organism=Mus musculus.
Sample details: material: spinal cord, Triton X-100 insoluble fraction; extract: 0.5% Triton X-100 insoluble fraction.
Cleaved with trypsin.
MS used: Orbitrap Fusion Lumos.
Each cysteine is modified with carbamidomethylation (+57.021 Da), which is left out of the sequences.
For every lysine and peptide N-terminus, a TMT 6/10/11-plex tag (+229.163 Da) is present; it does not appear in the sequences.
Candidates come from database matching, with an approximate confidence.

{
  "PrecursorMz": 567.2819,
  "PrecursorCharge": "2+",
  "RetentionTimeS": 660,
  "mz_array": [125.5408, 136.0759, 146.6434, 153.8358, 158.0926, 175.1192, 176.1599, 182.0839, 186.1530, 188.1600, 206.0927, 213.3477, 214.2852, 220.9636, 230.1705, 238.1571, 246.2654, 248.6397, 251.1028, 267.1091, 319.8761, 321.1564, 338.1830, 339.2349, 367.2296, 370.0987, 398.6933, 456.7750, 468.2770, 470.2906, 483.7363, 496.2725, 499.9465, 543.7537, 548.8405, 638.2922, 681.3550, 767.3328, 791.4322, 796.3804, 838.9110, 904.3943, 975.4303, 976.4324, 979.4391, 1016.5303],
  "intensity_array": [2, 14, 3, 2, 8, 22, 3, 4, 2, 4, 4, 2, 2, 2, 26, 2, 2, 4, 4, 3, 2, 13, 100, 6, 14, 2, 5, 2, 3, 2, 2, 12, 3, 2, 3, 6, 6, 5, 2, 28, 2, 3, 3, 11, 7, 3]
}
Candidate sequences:
1. HEANDYR (firm)
PTMs: only the fixed ones | Elemental formula: C45[13C]4H73N14[15N]O16 | Cleavages seen: 5 of 6 | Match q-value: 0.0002 | From protein: Glial fibrillary acidic protein (Gfap, P03995) | Location: 277-283 | Organism: Mus musculus | Neutral mass: 1132.549 Da | Residues the ladder does not order: A3-N4
Fragment annotation: 175.12 y1, 338.18 y2, 638.29 y5, 767.33 y6, 367.23 b1, 496.27 b2, 681.36 b4, 796.38 b5, 398.69 b5++, 158.09 y1-NH3, 321.16 y2-NH3, 339.23 a1, 468.28 a2, 136.08 immonium Y, 230.17 tag ion